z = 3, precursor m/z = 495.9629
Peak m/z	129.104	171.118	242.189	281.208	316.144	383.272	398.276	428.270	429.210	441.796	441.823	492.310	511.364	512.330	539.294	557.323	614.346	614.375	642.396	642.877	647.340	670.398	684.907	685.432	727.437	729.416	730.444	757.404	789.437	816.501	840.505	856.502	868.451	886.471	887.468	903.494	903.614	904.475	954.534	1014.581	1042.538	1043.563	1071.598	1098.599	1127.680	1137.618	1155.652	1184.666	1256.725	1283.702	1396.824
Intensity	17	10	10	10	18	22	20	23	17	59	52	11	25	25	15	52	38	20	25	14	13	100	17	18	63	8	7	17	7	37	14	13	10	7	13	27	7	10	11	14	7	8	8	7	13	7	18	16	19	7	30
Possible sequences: {"KLWEISEKLVGLA": "99%"}
Elemental formula: C70H116N16O19
Calculated monoisotopic mass: 1484.8603 Da
Precursor error: +4.4 ppm
Matched intensity: 43%
Backbone bonds with an ion: 10 of 12
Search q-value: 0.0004
Neutral mass: 1484.867 Da
Order taken from the database: K1-L2, V10-G11
Peak annotations: b2 (242.189), int(LVGL) (383.272), int(KLVG) (398.276), b3 (428.270), b4-H2O (539.294), b4 (557.323), y11-NH3++ (614.346), b11++ (642.396), b5 (670.398), b6 (757.404), y8 (816.501), b7-H2O (868.451), b7 (886.471), b8 (1014.581), b9 (1127.680), b11 (1283.702), b12 (1396.824)

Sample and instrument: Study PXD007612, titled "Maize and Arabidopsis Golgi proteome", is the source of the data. The study's record names Arabidopsis thaliana and Zea mays. Digested with trypsin. Data were collected on TripleTOF 5600.